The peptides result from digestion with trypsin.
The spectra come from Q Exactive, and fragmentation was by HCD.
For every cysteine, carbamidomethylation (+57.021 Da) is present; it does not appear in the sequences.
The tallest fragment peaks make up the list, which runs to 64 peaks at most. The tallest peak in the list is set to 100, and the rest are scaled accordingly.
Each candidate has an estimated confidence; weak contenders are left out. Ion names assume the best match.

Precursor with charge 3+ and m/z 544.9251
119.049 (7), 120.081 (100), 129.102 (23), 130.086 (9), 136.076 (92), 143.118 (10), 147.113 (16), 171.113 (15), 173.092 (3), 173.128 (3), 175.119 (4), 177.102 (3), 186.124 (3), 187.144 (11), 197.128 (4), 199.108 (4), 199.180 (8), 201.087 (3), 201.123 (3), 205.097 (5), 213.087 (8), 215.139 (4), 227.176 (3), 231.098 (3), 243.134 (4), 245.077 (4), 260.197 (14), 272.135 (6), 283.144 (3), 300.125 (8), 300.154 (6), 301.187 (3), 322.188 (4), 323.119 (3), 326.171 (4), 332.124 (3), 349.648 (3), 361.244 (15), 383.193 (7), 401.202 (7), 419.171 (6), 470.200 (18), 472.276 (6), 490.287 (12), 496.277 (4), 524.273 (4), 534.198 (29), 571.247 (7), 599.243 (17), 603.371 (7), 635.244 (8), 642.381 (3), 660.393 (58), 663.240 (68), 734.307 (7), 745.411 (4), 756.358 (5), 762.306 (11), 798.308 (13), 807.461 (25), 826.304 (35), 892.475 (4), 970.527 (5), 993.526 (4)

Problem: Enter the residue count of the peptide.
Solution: 13 amino acid residues.

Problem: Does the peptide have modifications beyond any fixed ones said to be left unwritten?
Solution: Yes. The peptide carries the following: oxidation on M3.

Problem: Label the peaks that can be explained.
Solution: 147.11 (y1), 260.20 (y2), 361.24 (y3), 490.29 (y4), 603.37 (y5), 660.39 (y6), 807.46 (y7), 970.53 (y8), 272.14 (b2), 419.17 (b3), 534.20 (b4), 663.24 (b5), 332.12 (b5^2+), 826.30 (b6), 129.10 (y1-18), 130.09 (y1-17), 472.28 (y4-18), 642.38 (y6-18), 322.19 (y6-17^2+), 470.20 (b4-64), 599.24 (b5-64), 323.12 (b5-18^2+), 762.31 (b6-64), 635.24 (a5), 798.31 (a6), 143.12 (int(GL-28)), 171.11 (int(GL)), 177.10 (int(FG-28)), 187.14 (int(TL-28)), 197.13 (int(TL-18)), 205.10 (int(FG)), 213.09 (int(ET-18)), 215.14 (int(TL)), 231.10 (int(ET)), 243.13 (int(LE)), 245.08 (int(DE)), 300.15 (int(GLE)), 401.20 (int(GLET)), 120.08 (imm F), 136.08 (imm Y)

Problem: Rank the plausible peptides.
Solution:
  RDM[Oxidation]DEYFGLETLK, probability 99%

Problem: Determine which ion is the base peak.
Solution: m/z 120.081 = imm F; the immonium ion of phenylalanine.

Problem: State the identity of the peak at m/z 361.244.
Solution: Peak at m/z 361.244, assigned y3: the last 3 residues (TLK), charge 1+.